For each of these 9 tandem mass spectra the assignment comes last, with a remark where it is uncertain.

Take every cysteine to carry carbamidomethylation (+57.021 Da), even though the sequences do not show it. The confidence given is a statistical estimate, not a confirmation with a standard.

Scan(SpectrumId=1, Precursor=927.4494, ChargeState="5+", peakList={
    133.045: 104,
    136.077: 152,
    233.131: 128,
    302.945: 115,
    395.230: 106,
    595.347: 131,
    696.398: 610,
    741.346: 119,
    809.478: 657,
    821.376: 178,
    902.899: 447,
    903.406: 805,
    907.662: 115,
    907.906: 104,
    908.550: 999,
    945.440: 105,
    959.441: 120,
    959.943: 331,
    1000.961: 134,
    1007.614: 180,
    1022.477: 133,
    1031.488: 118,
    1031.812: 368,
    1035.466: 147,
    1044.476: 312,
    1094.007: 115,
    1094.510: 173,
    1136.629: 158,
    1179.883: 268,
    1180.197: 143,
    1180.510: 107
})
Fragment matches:
y3 +TFK 395.230
y5 +SL 595.347
y6 +T 696.398
y7 +L 809.478
y8 +V 908.550
y9 +V 1007.614
b14++ 821.376
b15++ +Y 902.899
b16++ +I 959.441
b27+++ 1031.488
b17-H2O++ 1000.961
b18-H2O++ 1044.476
b19-H2O++ 1094.007
b19-NH3++ 1094.510
Imm-C(cam) 133.045
Imm-Y 136.077
b15++ 13C 903.406
Best candidate: TGTQHEFTVNHPYEYITSVEGTYAHTQPYNCVVLTSLTFK - 90%
Chemical formula: C209H306N52O66S
Mass error: +4.3 ppm
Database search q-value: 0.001
Residues the ladder does not order: T1-E14, T17-Q27, P28-C31, S36-L37, T38-K40

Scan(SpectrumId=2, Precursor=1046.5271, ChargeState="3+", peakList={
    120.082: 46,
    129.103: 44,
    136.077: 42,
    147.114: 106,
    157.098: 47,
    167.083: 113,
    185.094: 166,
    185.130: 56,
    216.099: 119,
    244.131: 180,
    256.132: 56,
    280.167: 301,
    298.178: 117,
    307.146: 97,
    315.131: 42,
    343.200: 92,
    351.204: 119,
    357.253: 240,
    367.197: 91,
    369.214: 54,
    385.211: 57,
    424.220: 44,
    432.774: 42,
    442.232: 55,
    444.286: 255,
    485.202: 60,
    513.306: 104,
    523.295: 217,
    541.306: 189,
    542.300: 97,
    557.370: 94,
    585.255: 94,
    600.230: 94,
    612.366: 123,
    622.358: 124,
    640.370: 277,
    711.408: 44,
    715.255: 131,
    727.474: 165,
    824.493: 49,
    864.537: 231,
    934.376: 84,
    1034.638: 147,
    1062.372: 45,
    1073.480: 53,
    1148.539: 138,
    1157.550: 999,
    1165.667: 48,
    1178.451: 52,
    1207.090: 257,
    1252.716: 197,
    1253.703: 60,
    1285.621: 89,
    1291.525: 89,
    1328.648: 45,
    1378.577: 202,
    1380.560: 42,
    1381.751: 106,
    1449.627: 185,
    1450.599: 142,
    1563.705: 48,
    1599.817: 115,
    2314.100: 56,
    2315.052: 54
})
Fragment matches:
y1 +K 147.114
y3 +PL 357.253
y4 +S 444.286
y5 +L 557.370
y7 +GL 727.474
y8 +H 864.537
y8++ 432.774
y10 +GI 1034.638
y11 +M 1165.667
y12 +S 1252.716
y13 +E 1381.751
y15 +SM 1599.817
y20++ 1073.480
y22 +PA 2314.100
y22++ 1157.550
y23++ +V 1207.090
y26++ +SGV 1328.648
b2 +IA 185.130
b4 +PS 369.214
b9 824.493
y1-H2O 129.103
y22-H2O++ 1148.539
b4-H2O 351.204
internal-GV 157.098
internal-PS-H2O 167.083
internal-PS 185.094
internal-SGV 244.131
internal-APS 256.132
internal-PSI-H2O 280.167
internal-PSI 298.178
internal-SGVV 343.200
internal-PSIS 385.211
internal-PSISG 442.232
internal-PASND 485.202
internal-PSISGV 541.306
internal-PASNDD 600.230
Best candidate: IAPSISGVVPASNDDDSMESMGIHGLLSPLK - 99%
Chemical formula: C134H221N35O47S2
Mass error: +5.5 ppm
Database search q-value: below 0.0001
Residues the ladder does not order: I1-A2, P3-S4, S6-V8, P10-A11, S12-D16, S17-M18, G22-I23, G25-L26, P29-L30

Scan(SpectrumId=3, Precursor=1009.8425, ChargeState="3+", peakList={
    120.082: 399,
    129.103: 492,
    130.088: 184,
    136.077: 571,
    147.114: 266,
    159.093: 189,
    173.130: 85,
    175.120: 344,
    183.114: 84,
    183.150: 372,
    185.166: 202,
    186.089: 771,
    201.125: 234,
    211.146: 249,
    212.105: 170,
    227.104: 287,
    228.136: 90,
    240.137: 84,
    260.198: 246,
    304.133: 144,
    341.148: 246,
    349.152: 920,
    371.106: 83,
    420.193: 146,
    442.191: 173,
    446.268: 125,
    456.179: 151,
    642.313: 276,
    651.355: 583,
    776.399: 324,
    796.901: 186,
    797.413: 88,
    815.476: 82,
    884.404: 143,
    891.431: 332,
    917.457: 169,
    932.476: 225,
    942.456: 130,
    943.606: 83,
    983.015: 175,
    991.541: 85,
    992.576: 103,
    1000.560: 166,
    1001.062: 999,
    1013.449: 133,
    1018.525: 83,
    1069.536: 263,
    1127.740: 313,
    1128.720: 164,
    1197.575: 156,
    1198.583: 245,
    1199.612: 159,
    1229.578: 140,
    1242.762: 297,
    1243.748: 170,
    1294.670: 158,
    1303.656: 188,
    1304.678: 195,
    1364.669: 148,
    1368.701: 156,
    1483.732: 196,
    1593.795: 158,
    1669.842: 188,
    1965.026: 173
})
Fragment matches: -
Best candidate: unknown

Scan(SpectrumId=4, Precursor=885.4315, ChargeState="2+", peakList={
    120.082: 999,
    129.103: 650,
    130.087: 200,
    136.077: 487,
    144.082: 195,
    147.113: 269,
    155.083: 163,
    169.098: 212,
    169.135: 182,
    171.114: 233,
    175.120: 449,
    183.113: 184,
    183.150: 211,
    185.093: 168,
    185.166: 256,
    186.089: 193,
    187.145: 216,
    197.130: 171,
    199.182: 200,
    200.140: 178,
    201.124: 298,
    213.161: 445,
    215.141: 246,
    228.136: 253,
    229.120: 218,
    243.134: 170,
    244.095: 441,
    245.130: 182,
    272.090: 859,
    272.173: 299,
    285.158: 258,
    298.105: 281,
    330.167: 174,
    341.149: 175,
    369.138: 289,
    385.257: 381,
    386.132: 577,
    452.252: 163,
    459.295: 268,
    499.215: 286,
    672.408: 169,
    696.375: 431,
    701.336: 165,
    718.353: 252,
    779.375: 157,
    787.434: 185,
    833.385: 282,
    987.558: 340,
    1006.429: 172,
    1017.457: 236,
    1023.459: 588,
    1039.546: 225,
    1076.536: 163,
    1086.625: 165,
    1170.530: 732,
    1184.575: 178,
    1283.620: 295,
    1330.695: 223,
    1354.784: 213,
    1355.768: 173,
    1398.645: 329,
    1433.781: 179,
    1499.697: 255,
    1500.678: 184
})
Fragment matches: -
Best candidate: no confident match

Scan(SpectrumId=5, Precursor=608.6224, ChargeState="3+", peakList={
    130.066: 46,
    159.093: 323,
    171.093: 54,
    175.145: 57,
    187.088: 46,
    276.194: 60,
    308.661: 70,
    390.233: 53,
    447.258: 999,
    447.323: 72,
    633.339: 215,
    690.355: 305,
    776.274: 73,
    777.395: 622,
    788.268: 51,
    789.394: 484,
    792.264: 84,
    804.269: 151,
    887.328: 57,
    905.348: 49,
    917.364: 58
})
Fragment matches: -
Best candidate: unidentified

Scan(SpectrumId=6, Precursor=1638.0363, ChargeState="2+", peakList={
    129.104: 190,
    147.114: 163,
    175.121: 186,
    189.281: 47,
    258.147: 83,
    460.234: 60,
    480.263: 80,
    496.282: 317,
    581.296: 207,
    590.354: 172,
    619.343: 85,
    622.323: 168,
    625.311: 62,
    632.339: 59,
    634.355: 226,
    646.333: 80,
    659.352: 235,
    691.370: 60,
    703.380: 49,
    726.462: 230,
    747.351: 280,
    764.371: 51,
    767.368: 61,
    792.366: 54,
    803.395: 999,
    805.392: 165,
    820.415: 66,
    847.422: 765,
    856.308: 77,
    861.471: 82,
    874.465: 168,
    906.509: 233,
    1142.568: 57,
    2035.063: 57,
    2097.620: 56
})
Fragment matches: -
Best candidate: no peptide assigned

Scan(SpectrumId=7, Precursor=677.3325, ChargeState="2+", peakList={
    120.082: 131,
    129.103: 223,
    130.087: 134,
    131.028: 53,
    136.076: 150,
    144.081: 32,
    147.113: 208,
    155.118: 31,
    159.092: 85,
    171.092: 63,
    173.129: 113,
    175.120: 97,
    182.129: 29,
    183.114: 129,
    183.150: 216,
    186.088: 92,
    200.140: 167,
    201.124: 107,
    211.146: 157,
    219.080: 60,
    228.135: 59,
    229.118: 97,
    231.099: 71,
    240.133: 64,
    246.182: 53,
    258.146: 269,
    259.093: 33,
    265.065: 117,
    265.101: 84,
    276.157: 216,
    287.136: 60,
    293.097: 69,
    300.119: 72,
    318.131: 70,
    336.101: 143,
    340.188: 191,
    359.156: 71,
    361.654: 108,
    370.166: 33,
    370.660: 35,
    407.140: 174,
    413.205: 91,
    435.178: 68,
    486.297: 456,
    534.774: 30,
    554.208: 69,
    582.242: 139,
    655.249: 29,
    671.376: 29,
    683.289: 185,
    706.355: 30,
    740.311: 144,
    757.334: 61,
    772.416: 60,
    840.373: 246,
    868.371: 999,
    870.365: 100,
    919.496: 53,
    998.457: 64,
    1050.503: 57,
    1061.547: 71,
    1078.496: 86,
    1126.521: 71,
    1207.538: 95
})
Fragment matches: -
Best candidate: unknown

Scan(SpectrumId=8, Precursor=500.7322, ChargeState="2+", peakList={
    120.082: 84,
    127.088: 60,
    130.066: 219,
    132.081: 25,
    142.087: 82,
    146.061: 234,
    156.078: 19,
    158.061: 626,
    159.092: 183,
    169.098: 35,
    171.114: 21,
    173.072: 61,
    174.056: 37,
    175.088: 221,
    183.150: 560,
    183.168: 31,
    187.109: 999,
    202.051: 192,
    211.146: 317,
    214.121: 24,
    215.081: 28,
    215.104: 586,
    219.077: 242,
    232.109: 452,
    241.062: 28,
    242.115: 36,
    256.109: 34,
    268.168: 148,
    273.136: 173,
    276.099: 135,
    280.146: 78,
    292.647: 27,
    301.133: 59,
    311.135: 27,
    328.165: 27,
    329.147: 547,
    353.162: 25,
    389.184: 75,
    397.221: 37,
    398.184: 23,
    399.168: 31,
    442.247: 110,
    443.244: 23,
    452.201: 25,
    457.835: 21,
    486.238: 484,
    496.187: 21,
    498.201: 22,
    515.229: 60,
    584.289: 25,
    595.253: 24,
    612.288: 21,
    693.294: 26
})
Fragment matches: -
Best candidate: no peptide assigned

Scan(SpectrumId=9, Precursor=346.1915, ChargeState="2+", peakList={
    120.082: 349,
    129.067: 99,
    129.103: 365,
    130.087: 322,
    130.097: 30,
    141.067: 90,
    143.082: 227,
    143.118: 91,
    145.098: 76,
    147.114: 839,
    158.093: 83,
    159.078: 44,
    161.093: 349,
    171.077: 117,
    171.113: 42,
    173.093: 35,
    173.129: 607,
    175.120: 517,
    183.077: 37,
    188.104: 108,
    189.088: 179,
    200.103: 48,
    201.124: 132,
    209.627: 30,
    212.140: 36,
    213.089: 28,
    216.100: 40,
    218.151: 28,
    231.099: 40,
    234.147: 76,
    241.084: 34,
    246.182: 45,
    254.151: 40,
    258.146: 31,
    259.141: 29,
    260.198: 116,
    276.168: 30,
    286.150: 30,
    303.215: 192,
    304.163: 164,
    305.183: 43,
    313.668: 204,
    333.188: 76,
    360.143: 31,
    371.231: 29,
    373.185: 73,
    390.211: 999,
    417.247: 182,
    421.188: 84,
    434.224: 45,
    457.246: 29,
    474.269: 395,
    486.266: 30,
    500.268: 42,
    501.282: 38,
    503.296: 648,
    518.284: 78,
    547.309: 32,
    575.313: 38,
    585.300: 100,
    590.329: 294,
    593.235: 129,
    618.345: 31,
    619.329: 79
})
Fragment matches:
y1 +R 175.120
y2 +T 276.168
y3 +G 333.188
y4 +G 390.211
y5 +I 503.296
y6 +S 590.329
b2 +TS 189.088
y1-NH3 158.093
y2-NH3 259.141
y4-NH3 373.185
y5-NH3 486.266
b2-H2O 171.077
a2 161.093
internal-GGT 216.100
internal-SIG 258.146
Best candidate: TSIGGTR - 98%
Chemical formula: C27H50N10O11
Mass error: +3.5 ppm
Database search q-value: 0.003
Protein: Eukaryotic translation initiation factor 6-2 (EIF6-2, Q9M060)
Residues: 51-57
Residues the ladder does not order: none

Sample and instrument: The biological source of the sample is Arabidopsis thaliana. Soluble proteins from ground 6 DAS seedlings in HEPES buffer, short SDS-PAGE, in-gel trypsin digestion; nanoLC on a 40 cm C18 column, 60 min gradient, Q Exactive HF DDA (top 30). Protease used: trypsin.